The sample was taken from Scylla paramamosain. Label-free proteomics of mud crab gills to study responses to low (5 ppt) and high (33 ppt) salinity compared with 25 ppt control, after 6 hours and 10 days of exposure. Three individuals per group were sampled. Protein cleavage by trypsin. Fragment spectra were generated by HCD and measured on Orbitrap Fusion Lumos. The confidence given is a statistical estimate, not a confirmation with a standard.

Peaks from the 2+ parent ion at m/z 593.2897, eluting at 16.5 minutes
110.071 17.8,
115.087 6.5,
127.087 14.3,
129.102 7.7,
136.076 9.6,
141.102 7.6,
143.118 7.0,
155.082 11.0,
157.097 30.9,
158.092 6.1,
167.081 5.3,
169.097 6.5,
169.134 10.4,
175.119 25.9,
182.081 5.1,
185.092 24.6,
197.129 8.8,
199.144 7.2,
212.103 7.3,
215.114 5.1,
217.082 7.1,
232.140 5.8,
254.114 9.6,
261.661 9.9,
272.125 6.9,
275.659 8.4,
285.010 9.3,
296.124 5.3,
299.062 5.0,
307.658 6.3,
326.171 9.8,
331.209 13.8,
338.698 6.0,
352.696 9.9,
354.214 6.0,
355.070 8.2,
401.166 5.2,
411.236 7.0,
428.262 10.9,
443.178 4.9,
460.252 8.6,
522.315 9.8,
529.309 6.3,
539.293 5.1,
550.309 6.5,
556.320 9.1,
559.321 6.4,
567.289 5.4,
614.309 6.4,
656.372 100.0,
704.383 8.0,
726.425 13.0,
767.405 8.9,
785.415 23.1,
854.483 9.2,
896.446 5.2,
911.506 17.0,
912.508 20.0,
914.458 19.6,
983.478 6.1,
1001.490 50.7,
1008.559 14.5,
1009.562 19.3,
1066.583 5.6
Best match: SPSEEPVEVGR, almost certain
PTMs: none
Molecular formula: C49H80N14O20
Mass error: -2.1 ppm
Explained intensity: 54%
Bonds covered: 9 of 10
Source protein: Cyclic nucleotide-binding domain-containing protein (O3P69_003903, A0AAW0UDY9)
Organism: Scylla paramamosain
Measured neutral mass: 1184.565 Da
Marked peaks: 175.119 (y(1)), 232.140 (y(2)), 331.209 (y(3)), 460.252 (y(4)), 559.321 (y(5)), 656.372 (y(6)), 785.415 (y(7)), 914.458 (y(8)), 1001.490 (y(9)), 185.092 (b(2)), 272.125 (b(3)), 401.166 (b(4)), 158.092 (y(1)-17), 215.114 (y(2)-17), 767.405 (y(7)-18), 896.446 (y(8)-18), 983.478 (y(9)-18), 167.081 (b(2)-18), 254.114 (b(3)-18), 157.097 (a(2)), 169.134 (int(PV-28)), 197.129 (int(PV)), 217.082 (int(SE)), 326.171 (int(EPV)), 443.178 (int(PSEE))